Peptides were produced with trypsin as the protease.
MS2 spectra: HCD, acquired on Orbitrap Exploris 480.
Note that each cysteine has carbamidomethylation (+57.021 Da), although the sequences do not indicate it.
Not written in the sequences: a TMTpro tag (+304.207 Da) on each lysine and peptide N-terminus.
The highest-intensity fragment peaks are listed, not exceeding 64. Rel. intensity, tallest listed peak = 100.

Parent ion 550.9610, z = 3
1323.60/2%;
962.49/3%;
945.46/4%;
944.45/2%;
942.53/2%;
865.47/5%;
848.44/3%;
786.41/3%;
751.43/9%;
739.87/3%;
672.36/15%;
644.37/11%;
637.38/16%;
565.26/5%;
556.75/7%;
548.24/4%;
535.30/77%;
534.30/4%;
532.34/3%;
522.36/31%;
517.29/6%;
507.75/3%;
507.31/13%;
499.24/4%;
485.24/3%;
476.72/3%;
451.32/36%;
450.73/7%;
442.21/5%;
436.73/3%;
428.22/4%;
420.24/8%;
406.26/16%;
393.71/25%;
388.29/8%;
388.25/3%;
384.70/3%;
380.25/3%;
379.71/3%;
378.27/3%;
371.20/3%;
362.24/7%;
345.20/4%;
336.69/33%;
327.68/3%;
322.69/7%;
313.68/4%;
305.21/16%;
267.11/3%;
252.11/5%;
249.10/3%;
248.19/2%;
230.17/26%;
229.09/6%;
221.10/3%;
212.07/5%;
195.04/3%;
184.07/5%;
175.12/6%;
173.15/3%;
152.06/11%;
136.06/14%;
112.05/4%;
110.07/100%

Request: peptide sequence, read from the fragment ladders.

The precursor's neutral mass is 1649.861 Da, given m/z 550.9610 and charge 3+.

y ions in order from the C-terminus, measured from water plus a proton (19.018):
y1 451.32: +432.30 = K(+304.21)
y2 522.36: +71.04 = A
y3 637.38: +115.02 = D
y4 751.43: +114.05 = N
y5 865.47: +114.04 = N
Intact peptide (MH+) less the final y ion: 785.40 = an unresolved gap

Beginning at a proton (1.007), read the b ions from the N-terminus:
b1 406.26: +405.25 = T with the terminal +304.21
b2 535.30: +129.04 = E
b3 672.36: +137.06 = H
b4 786.41: +114.05 = N

matched_peptide = TEHNNNDAK; calculated_mass = 1649.862 Da.

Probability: 0.99
Marked peaks: 451.32: y1 | 522.36: y2 | 637.38: y3 | 751.43: y4 | 865.47: y5 | 406.26: b1 | 535.30: b2 | 672.36: b3 | 336.69: b3^2+ | 786.41: b4 | 393.71: b4^2+ | 450.73: b5^2+ | 507.75: b6^2+ | 565.26: b7^2+ | 848.44: y5-17 | 962.49: y6-17 | 517.29: b2-18 | 327.68: b3-18^2+ | 384.70: b4-18^2+ | 442.21: b5-17^2+ | 499.24: b6-17^2+ | 556.75: b7-17^2+ | 378.27: a1 | 507.31: a2 | 644.37: a3 | 229.09: internal-NN | 249.10: internal-EH-18 | 252.11: internal-HN | 267.11: internal-EH | 110.07: Imm-H | 305.21: cleaved tag